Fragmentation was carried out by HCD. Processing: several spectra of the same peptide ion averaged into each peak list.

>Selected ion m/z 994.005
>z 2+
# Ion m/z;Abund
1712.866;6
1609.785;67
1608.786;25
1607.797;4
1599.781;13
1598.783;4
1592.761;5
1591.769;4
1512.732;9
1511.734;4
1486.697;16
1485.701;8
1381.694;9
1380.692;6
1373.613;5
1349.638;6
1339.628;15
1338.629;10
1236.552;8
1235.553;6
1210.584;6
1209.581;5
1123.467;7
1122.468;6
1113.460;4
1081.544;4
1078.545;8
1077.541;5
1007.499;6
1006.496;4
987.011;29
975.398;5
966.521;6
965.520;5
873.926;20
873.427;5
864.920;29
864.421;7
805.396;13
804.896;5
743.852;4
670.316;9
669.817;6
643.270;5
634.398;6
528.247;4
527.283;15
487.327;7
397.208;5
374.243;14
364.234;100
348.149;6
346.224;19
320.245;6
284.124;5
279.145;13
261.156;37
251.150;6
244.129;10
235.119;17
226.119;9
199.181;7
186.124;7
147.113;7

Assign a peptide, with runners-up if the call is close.
IIHPMGEIDAM[Oxidation]EFLINK
Est. probability: 0.85
Other candidates: IIHPM[Oxidation]GEIDAMEFLINK, 0.10

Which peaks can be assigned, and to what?
  147.113 y1
  199.181 a2
  244.129 y2-17
  261.156 y2
  346.224 b3-18
  364.234 b3
  374.243 y3
  487.327 y4
  528.247 internal PMGEI
  634.398 y5
  643.270 internal PMGEID
  669.817 y11^2+
  670.316 y11^2+ M+1
  1006.496 b9
  1077.541 b10
  1078.545 y9-18
  1209.581 y10
  1210.584 y10 M+1
  1338.629 y11
  1339.628 y11 M+1

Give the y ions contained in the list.
y1, y2, y3, y4, y5, y10 and y11.

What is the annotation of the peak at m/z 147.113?
Peak at m/z 147.113, assigned y1: the last residue (K), charge 1+.

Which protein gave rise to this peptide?
Transcription termination factor Rho (rho, P0AG30), residues 386 to 402.

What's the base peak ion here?
The signal at m/z 364.234 is annotated b3: the first 3 residues (IIH), charge 1+.